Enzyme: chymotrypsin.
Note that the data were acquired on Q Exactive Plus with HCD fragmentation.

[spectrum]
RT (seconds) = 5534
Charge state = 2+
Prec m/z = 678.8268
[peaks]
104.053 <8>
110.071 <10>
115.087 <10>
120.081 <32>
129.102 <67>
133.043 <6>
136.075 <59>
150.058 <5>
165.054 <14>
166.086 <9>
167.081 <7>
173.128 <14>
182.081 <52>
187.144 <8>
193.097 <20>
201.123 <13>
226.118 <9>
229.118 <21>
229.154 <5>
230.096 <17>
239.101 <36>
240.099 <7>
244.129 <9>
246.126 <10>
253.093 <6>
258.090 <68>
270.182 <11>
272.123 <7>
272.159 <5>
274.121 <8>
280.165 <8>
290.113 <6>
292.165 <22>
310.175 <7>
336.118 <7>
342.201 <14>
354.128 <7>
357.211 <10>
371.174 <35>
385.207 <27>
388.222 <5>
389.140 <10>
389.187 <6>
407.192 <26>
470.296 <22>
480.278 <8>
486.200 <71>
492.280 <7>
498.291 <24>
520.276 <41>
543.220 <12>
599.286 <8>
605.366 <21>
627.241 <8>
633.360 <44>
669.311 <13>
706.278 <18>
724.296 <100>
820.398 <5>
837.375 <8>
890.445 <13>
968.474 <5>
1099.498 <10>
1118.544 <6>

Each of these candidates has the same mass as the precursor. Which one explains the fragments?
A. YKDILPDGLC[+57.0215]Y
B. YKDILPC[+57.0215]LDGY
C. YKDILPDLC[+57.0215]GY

Final answer: B, YKDILPC[+57.0215]LDGY.

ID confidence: 0.99
Assigned peaks:
182.081,y1
239.101,y2
354.128,y3
627.241,y5
724.296,y6
837.375,y7
292.165,b2
407.192,b3
520.276,b4
633.360,b5
890.445,b7
1118.544,b9
336.118,y3-H2O
706.278,y6-H2O
492.280,a4
605.366,a5
342.201,internal-DIL
357.211,internal-KDI
371.174,internal-LPC[+57.0215]
470.296,internal-KDIL
486.200,internal-PC[+57.0215]LD
543.220,internal-PC[+57.0215]LDG
133.043,imm. C(cam)
136.075,imm. Y